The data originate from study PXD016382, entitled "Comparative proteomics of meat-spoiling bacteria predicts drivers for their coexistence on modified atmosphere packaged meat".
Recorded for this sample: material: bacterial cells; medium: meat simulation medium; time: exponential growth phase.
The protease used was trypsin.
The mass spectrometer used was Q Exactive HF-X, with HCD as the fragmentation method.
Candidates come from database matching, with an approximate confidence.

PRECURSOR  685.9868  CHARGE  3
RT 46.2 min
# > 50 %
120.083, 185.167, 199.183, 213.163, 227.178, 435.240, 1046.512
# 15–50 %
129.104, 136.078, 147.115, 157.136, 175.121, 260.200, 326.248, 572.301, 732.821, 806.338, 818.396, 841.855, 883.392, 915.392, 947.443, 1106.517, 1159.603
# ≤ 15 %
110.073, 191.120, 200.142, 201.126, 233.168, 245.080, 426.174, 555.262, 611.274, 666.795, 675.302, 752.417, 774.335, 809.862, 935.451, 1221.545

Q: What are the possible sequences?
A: ILFAM(ox)DQDGNTFDHPYR
ID confidence: very strong, 99%

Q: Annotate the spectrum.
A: y1 +R (175.121) | y3 +PY (435.240) | y4 +H (572.301) | y7 +TFD (935.451) | y9 +GN (1106.517) | y10 +D (1221.545) | y10²⁺ (611.274) | y11²⁺ +Q (675.302) | y12²⁺ +D (732.821) | y13²⁺ +M(ox) (806.338) | y14²⁺ +A (841.855) | y15²⁺ +F (915.392) | b2 +IL (227.178) | y11-NH3²⁺ (666.795) | y13-CH4SO²⁺ (774.335) | y14-CH4SO²⁺ (809.862) | y15-CH4SO²⁺ (883.392) | a2 (199.183) | immonium H (110.073) | immonium F (120.083) | immonium Y (136.078)
Likely co-fragmented peptide: VLIVEDEENLAK (2+), giving y1 (147.115) | b2 (213.163) | b3 (326.248) | y7 (818.396) | y8 (947.443) | y9 (1046.512) | y10 (1159.603)